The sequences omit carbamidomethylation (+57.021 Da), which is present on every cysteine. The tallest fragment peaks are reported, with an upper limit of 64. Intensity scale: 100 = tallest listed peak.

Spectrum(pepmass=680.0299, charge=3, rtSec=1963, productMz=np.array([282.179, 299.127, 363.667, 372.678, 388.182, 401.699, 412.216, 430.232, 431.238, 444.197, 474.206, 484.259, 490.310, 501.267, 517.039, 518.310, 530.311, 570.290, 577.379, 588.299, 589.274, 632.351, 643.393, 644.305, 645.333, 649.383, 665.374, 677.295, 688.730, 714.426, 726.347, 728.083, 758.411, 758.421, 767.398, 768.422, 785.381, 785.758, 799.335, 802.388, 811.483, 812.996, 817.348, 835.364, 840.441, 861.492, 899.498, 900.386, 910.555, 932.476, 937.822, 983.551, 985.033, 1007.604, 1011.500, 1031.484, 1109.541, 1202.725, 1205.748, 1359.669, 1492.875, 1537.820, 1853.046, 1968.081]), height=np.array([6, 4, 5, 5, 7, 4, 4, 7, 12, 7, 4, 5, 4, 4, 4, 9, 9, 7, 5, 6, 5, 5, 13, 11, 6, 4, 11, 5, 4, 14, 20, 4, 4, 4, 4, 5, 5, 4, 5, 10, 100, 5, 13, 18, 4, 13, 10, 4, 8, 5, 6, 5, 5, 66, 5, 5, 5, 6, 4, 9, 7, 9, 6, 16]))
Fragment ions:
388.18 b_5
431.24 y_3
501.27 b_6
518.31 internal-PAIVH
530.31 y_4
570.29 b_7-H2O
588.30 b_7
643.39 y_5
665.37 internal-PAIVHF
714.43 y_6
811.48 y_7
817.35 b_9-H2O
835.36 b_9
910.56 y_8
1007.60 y_9
1031.48 b_11
1537.82 y_14
First choice: ASSAALSCSPVPVPAIVHFK - 99%
Mods: only the fixed ones
Chemical formula: C92H148N24O26S
Calculated monoisotopic mass: 2037.0717 Da
Bonds covered: 11 of 19
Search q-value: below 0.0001
From protein: Tensin-2 (Tns2, Q8CGB6)
Location: 1289-1308
Organism: Mus musculus
Measured neutral mass: 2037.068 Da
Residues whose order the peaks leave open: A1-A5, C8-S9, P10-V11, H18-K20

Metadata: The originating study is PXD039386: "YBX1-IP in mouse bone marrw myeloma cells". This sample is of Mus musculus origin. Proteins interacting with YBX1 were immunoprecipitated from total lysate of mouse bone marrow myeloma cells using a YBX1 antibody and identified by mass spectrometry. Cell lysis, YBX1 immunoprecipitation, SDS-PAGE, in-gel reduction (DTT), alkylation (iodoacetamide) and trypsin digestion, peptide extraction with acetonitrile/formic acid; LC-MS/MS on Q Exactive HF. The sample: material: bone marrow myeloma cells; treatment: immunoprecipitation with anti-YBX1 antibody; extract: YBX1 immunoprecipitate, in-gel trypsin digest. Digestion: trypsin. Setup: Q Exactive HF, CID.